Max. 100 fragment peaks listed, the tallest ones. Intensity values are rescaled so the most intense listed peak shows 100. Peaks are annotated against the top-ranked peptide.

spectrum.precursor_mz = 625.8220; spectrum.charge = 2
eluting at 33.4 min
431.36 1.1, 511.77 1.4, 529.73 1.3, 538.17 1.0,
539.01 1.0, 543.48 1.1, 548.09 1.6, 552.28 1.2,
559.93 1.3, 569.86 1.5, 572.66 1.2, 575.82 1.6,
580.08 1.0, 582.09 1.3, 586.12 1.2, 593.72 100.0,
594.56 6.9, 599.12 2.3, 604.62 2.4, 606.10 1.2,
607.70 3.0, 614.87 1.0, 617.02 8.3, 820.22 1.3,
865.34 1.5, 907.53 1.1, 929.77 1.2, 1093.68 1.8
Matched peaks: y5-H2O+ (599.12)
Best match: (+229.16)-M(+15.99)LSGGEQQR
Certainty: weak, 60%

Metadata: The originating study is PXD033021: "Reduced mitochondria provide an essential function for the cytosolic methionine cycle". Biological source: Paratrimastix pyriformis. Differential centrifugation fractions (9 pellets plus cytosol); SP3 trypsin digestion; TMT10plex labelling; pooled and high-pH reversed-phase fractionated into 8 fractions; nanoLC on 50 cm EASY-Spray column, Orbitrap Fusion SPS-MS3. Recorded for this sample: material: cells; tmt channels: differential centrifugation subcellular fractions (LOPIT). Proteolysis: trypsin. Setup: Orbitrap Fusion, CID. Expect fragment mass errors of up to 0.5 m/z.